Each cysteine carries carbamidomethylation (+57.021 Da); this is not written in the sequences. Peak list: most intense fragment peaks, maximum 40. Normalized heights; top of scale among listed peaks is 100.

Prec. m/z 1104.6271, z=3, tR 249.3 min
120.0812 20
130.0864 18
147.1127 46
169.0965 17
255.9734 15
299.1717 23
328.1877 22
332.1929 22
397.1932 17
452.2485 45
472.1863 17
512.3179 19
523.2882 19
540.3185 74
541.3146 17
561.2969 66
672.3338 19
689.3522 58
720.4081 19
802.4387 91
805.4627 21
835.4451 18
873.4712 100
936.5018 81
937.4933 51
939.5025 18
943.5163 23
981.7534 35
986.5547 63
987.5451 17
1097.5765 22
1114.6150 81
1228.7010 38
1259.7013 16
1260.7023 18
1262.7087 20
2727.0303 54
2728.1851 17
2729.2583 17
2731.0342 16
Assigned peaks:
y1+ 147.1127
y3+ 332.1929
y5+ 561.2969
y6+ 689.3522
y7+ 802.4387
y8+ 873.4712
y9+ 986.5547
y10+ 1114.6150
b3+ 299.1717
b6+ 540.3185
b9+ 805.4627
b10+ 936.5018
b13+ 1259.7013
y1-NH3+ 130.0864
y6-NH3+ 672.3338
y10-NH3+ 1097.5765
b5-NH3+ 452.2485
b6-NH3+ 523.2882
a6+ 512.3179
int. AP 169.0965
b13+ M+1 1260.7023
Putative peptide: QGLLGAPPAMPLLNGPALSTALLQLALQTQGQK selected as M+1, 0.90
Modified residues: none
Chemical formula: C148H252N40O43S
Calculated monoisotopic mass: 3309.8483 Da
Intensity explained: 67%
Bonds covered: 13 of 32
Source protein: Ribonucleoprotein PTB-binding 1 (RAVER1, Q8IY67)
Location: 359-391
Species: Homo sapiens
Observed mass: 3310.859 Da (M+1 peak)
Order not fixed by the main ion series: Q1-L3, L4-A6, P7-A9, P11-L13, N14-L23, T29-Q30, G31-Q32

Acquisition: Species of origin: Homo sapiens. Digestion was done with trypsin. The method of fragmentation was HCD.